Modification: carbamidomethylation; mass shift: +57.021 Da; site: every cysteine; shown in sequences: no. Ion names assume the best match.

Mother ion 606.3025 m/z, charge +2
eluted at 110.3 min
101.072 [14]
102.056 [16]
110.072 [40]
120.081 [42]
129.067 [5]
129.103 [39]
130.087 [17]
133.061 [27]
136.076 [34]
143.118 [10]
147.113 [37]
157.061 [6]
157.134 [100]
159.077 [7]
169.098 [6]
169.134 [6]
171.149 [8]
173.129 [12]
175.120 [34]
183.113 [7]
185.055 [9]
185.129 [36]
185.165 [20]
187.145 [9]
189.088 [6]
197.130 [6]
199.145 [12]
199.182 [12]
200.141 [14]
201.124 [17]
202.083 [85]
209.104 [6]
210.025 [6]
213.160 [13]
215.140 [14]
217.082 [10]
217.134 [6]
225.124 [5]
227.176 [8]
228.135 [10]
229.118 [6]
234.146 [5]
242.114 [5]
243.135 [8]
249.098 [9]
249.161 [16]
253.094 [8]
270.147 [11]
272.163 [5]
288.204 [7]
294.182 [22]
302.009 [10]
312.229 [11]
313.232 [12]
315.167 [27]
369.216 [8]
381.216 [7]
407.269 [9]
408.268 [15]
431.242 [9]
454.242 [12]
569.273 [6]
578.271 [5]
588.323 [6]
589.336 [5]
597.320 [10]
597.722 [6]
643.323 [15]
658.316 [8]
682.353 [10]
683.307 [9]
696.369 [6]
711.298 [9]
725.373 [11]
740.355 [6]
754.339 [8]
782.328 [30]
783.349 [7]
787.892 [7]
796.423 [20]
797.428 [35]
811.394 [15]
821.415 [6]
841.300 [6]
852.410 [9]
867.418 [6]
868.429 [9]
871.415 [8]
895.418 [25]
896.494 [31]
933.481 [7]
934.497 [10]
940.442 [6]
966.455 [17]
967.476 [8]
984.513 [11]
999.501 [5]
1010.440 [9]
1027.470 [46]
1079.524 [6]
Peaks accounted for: 102.056 imm E; 110.072 imm H; 133.061 y1; 157.134 a2; 185.129 b2; 228.135 y2-18; 229.118 y2-17; 272.163 b3; 454.242 y4; 569.273 y5; 643.323 b6; 682.353 y6; 740.355 b7-18; 811.394 y7; 867.418 a8; 895.418 b8; 940.442 y8; 966.455 b9; 1010.440 y9-17; 1027.470 y9
Likeliest peptide: AISEELDHALN (99%)
Modified residues: none
Molecular formula: C51H82N14O20
Intensity explained: 28%
Bond coverage: 9 of 10
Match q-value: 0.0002
Cleavage: one end was not made by the enzyme
Order not shown by the fragments: A1-I2

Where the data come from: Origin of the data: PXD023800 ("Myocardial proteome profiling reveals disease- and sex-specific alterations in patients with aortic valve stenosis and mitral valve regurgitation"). Organism(s): Homo sapiens. Proteolysis was carried out with trypsin. The data were collected using HCD fragmentation.